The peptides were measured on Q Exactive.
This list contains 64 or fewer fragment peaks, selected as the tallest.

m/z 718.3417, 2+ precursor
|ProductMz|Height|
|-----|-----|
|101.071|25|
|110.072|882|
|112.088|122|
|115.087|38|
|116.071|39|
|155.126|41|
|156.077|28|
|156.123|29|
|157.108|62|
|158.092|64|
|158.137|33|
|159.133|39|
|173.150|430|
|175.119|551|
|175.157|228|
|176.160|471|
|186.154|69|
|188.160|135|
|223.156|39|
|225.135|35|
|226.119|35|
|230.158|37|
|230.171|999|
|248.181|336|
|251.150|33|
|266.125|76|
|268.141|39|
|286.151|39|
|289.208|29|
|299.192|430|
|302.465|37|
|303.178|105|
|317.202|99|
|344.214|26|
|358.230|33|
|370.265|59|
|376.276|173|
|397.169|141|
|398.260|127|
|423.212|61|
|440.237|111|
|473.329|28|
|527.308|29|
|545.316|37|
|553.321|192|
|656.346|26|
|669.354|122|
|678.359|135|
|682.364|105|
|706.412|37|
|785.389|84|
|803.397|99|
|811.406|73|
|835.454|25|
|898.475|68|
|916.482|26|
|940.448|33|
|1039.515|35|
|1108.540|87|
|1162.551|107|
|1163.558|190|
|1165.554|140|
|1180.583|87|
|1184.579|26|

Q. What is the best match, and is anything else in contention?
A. (+229.16)-S(+79.97)VEEELHQR - 0.99

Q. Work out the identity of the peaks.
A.
imm(Q)	101.071
imm(H)	110.072
imm(R-17)	112.088
y1-18	157.108
y1-17	158.092
y1	175.119
intact tag	230.171
y2-17	286.151
y2	303.178
b1	397.169
b2-98	398.260
y3-17	423.212
y3	440.237
b3-98	527.308
y4	553.321
b4-98	656.346
prec-98^2	669.354
y5	682.364
b5-98	785.389
y6	811.406
b6-98	898.475
y7	940.448
y8	1039.515

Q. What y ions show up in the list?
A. y1, y2, y3, y4, y5, y6, y7 and y8.

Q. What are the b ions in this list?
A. b1.

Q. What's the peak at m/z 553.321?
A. The m/z 553.321 peak is y4, meaning the last 4 residues (LHQR), charge 1+.